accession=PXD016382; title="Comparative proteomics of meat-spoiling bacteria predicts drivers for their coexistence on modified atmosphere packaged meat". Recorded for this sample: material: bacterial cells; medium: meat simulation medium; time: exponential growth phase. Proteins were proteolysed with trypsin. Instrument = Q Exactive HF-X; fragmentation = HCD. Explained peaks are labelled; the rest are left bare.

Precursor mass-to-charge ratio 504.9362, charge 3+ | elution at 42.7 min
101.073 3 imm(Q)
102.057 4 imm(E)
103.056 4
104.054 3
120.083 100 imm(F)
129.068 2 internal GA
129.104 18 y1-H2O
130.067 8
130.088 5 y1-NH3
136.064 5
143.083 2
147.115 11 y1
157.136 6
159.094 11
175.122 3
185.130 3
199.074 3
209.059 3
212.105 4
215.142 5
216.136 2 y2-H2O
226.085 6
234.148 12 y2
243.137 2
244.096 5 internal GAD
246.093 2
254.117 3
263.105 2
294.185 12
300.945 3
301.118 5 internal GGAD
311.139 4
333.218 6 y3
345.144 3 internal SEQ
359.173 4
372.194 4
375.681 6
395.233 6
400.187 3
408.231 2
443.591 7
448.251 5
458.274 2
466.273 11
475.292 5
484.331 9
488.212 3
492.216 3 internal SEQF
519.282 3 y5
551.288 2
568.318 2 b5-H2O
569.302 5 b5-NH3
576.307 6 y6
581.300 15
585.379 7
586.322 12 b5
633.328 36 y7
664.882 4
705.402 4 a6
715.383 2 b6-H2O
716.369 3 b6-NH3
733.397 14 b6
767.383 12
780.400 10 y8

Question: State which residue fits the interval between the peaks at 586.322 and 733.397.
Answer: For a gap of 147.075, the match is phenylalanine (F), with residue mass 147.068.

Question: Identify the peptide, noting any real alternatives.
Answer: KLSEQFFGGADVSK
Estimated confidence: 99%
Competing matches: none

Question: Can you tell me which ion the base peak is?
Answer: The peak at m/z 120.083 is the ion imm(F), which here means the immonium ion of phenylalanine.